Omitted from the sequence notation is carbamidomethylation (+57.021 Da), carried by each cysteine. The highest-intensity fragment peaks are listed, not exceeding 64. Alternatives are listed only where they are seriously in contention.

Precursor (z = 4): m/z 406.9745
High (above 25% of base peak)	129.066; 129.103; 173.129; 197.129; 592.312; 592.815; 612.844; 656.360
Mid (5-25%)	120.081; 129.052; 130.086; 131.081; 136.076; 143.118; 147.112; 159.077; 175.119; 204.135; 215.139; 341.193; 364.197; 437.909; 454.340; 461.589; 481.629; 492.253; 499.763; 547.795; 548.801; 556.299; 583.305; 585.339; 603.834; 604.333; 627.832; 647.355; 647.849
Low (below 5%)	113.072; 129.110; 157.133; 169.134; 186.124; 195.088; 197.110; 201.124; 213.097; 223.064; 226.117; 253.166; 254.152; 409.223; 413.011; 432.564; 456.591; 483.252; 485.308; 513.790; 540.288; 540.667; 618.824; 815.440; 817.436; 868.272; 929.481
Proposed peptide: EIASLIRDTERHGK
Confidence: very strong, 99%
PTMs: none | Formula: C68H117N23O23 | Precursor error: -0.2 ppm | Bond coverage: 9 of 13 | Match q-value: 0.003 | Measured neutral mass: 1623.869 Da
Peaks accounted for:
* 129.103 = y1-H2O
* 130.086 = y1-NH3
* 147.112 = y1
* 186.124 = y2-H2O
* 204.135 = y2
* 215.139 = a2
* 341.193 = y3
* 364.197 = y6++
* 437.909 = y11+++
* 461.589 = y12+++
* 499.763 = y8++
* 547.795 = y9-NH3++
* 556.299 = y9++
* 603.834 = y10-H2O++
* 604.333 = y10-NH3++
* 612.844 = y10++
* 647.355 = y11-H2O++
* 647.849 = y11-NH3++
* 656.360 = y11++

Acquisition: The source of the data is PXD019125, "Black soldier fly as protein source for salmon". Sample species: Salmo salar. Experimental condition: material: skin mucus; time: 7 weeks of feeding. The protease here was trypsin. Setup: Q Exactive, HCD.